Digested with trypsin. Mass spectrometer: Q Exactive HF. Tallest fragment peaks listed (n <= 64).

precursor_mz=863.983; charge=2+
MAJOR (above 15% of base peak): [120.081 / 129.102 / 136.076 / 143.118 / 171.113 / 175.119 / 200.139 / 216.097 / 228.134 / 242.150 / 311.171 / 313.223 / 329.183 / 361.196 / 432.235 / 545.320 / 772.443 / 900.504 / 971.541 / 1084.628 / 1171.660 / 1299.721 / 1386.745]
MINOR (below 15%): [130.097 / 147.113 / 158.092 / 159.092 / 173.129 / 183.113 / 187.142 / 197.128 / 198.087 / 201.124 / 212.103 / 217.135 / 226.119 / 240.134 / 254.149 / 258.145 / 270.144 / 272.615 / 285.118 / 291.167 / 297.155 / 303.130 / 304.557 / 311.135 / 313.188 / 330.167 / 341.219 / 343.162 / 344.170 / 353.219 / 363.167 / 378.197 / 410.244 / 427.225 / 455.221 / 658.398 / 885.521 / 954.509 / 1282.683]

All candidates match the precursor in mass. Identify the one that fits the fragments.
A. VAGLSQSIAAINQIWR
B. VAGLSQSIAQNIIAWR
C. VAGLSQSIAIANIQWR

B, namely VAGLSQSIAQNIIAWR.

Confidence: very high
Peaks accounted for:
mz,ion
175.119,y1
361.196,y2
432.235,y3
545.320,y4
658.398,y5
772.443,y6
900.504,y7
971.541,y8
1084.628,y9
1171.660,y10
1299.721,y11
1386.745,y12
171.113,b2
228.134,b3
341.219,b4
158.092,y1-NH3
344.170,y2-NH3
954.509,y8-NH3
1282.683,y11-NH3
410.244,b5-H2O
143.118,a2
200.139,a3
313.223,a4
173.129,LS-CO internal
183.113,LS-H2O internal
198.087,SQ-H2O internal
201.124,LS internal
216.097,SQ internal
240.134,GLS-H2O internal
242.150,AGL internal
258.145,GLS internal
285.118,SQS-H2O internal
303.130,SQS internal
311.171,LSQ-H2O internal
313.188,IAQ internal
329.183,LSQ internal
159.092,imm(W)